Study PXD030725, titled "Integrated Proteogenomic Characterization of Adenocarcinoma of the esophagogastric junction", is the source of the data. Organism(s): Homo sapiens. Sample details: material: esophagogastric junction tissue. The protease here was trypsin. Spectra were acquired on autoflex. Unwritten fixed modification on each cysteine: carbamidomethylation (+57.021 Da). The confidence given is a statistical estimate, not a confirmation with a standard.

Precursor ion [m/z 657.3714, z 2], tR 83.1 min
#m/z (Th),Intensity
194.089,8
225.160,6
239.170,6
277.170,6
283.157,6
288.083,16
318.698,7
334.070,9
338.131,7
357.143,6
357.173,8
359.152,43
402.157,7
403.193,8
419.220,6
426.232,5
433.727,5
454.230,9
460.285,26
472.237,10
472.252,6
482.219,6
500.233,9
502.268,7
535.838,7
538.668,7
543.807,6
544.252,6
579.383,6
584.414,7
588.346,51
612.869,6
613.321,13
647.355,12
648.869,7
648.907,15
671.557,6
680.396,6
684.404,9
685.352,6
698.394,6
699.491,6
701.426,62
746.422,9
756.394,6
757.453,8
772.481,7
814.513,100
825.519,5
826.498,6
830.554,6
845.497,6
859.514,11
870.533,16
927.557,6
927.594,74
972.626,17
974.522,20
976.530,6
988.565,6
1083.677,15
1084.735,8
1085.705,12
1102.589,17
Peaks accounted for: 460.29 -> y4, 588.35 -> y5 +Q, 701.43 -> y6 +L, 814.51 -> y7 +L, 927.59 -> y8 +L, 1083.68 -> y10 +GV, 288.08 -> b3 +N(deam)DG, 500.23 -> b5 +VL, 613.32 -> b6 +L, 684.40 -> y6-NH3, 482.22 -> b5-H2O, 472.24 -> a5, 648.87 -> parent-NH3²⁺
Interpretation: N(deam)DGVLLLQALTR
Posterior probability: 98%
Modifications: deamidation on N1; Monoisotopic mass: 1312.7351 Da; Explained intensity: 48%; Cleavages seen: 7 of 11; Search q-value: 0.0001; Protein: General vesicular transport factor p115 (USO1, O60763); Protein positions: 184-195; Protein's organism: Homo sapiens; Neutral mass: 1312.728 Da; Order not shown by the fragments: N1-D2, A9-R12